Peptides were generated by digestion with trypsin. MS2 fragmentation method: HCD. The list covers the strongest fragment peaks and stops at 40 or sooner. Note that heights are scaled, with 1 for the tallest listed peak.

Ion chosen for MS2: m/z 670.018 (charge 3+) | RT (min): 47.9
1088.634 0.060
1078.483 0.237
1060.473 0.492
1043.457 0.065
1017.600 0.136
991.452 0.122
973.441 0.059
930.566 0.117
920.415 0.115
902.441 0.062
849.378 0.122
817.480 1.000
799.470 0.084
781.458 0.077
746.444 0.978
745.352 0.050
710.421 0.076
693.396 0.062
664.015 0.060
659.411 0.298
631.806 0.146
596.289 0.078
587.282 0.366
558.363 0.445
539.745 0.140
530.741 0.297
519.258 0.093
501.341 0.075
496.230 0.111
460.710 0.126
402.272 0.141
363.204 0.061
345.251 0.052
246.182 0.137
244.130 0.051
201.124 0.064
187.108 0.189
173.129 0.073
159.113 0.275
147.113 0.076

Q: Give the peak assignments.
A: 147.11 = y(1), 246.18 = y(2), 345.25 = y(3), 173.13 = y(3)(2+), 402.27 = y(4), 501.34 = y(5), 558.36 = y(6), 659.41 = y(7), 746.44 = y(8), 817.48 = y(9), 930.57 = y(10), 1017.60 = y(11), 1088.63 = y(12), 187.11 = b(2), 244.13 = b(3), 519.26 = b(5), 849.38 = b(8), 920.42 = b(9), 991.45 = b(10), 1078.48 = b(11), 799.47 = y(9)-18, 973.44 = b(10)-18, 1060.47 = b(11)-18, 159.11 = a(2), 664.02 = p-18(3+), 201.12 = int. SL

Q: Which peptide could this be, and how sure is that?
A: SVGFQSNEAASLASTGVGVVK
Probability correct: 0.99

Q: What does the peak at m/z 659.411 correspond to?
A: The peak at m/z 659.411 belongs to y(7), i.e. the last 7 residues (TGVGVVK), charge 1+.

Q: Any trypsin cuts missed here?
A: No, none.